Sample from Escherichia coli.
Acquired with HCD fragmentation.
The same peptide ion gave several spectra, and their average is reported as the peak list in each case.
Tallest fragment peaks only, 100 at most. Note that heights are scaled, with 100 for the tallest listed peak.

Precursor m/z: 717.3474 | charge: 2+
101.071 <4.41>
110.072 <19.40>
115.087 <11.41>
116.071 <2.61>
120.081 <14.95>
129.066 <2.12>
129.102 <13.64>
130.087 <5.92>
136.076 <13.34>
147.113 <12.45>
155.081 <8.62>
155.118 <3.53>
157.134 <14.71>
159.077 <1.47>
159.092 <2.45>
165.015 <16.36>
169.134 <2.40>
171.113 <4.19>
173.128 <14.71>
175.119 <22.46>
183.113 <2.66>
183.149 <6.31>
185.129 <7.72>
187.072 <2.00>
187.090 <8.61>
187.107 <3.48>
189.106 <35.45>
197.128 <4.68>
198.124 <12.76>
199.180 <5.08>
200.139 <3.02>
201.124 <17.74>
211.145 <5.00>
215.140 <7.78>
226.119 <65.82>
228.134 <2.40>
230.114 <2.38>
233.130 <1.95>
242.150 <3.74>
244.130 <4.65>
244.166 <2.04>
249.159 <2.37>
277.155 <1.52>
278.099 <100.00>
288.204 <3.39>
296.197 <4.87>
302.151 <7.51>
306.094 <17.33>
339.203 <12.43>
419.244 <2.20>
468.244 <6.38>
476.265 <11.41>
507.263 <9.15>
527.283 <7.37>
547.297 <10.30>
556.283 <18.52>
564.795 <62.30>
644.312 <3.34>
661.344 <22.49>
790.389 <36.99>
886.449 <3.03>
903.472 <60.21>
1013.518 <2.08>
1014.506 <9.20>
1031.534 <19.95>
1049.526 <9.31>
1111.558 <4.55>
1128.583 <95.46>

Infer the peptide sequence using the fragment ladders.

The precursor ion (m/z 717.3474, charge 2+) has a neutral mass of 1432.680 Da.

y ions read from the C-terminal end; the starting point is water plus a proton (19.018):
y1 175.119: +156.101 = R
y2 288.204: +113.085 = L/I
y3 419.244: +131.040 = M
y4 476.265: +57.021 = G
y6 661.344: +185.079 = a gap, perhaps A + N, or G + Q
y7 790.389: +129.045 = E
y8 903.472: +113.083 = L/I
y9 1031.534: +128.062 = Q
y10 1128.583: +97.049 = P
What remains between the final y ion and the whole peptide (MH+)? 305.10 = a gap, left open

Sequence with mass gaps: [gap 305.10]PQLE[gap 185.079]GMLR. L is written for L/I.

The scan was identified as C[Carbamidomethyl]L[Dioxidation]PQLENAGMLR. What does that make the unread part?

305.10 = C[Carbamidomethyl]L[Dioxidation] (calculated 305.105)
185.079 = NA (calculated 185.080)
Whole peptide: calculated 1432.680 Da, measured 1432.680.

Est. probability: 0.99
Ion assignments: 101.07 -> Imm-Q | 129.07 -> internal AG | 175.12 -> y1 | 198.12 -> internal PQ-CO | 226.12 -> internal PQ | 242.15 -> internal QL | 288.20 -> y2 | 302.15 -> internal GML | 339.20 -> internal PQL | 419.24 -> y3 | 468.24 -> internal PQLE | 476.27 -> y4 | 507.26 -> y9-H2O^2 | 556.28 -> y10-NH3^2 | 564.80 -> y10^2 | 644.31 -> b5 | 661.34 -> y6 | 790.39 -> y7 | 886.45 -> y8-NH3 | 903.47 -> y8 | 1013.52 -> y9-H2O | 1014.51 -> y9-NH3 | 1031.53 -> y9 | 1111.56 -> y10-NH3 | 1128.58 -> y10